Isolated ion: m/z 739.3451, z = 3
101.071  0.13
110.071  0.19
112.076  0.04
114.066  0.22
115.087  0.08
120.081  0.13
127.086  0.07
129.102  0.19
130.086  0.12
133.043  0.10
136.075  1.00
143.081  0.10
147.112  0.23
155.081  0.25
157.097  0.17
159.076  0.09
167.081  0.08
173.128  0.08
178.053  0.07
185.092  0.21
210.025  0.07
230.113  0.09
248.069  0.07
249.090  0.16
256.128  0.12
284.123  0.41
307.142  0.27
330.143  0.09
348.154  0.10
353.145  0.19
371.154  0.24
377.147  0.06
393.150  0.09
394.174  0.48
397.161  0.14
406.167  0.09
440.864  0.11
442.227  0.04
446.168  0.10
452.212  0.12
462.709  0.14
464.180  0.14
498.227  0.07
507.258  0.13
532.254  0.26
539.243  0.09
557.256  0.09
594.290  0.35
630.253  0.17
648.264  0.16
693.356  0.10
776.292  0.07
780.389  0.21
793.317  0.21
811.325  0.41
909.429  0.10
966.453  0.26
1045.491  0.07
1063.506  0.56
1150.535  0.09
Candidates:
  M[+15.9949]TQSPSYLAASPGESVSISC[+57.0215]K (secure, 99%)
Monoisotopic mass: 2215.0137 Da
Mass error: -0.1 ppm
Cleavages seen: 16 of 20
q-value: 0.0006
Observed mass: 2215.013 Da
Specificity: one end was not made by the enzyme
Residues the ladder does not order: M1-T2, P5-S6, L8-A10
Interpreted peaks:
147.112 → y1
307.142 → y2
394.174 → y3
507.258 → y4
594.290 → y5
693.356 → y6
780.389 → y7
909.429 → y8
966.453 → y9
1063.506 → y10
532.254 → y10 2+
1150.535 → y11
249.090 → b2
377.147 → b3
464.180 → b4
648.264 → b6
811.325 → b7
129.102 → y1-H2O
130.086 → y1-NH3
1045.491 → y10-H2O
185.092 → b2-CH4SO
446.168 → b4-H2O
630.253 → b6-H2O
793.317 → b7-H2O
115.087 → internal-AA-CO
127.086 → internal-PG-CO
143.081 → internal-AA
155.081 → internal-PG
159.076 → internal-AS
230.113 → internal-TQ
248.069 → internal-SC[+57.0215]
256.128 → internal-ASP
284.123 → internal-PGE
330.143 → internal-PSY-H2O
348.154 → internal-PSY
371.154 → internal-SPGE
557.256 → internal-PGESVS
101.071 → immonium Q
133.043 → immonium C(cam)
136.075 → immonium Y

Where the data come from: Sample organism: Rattus norvegicus. Conditions of this sample: method: nanoLC-MS/MS, data-dependent acquisition, label-free. Proteolysis was carried out with trypsin.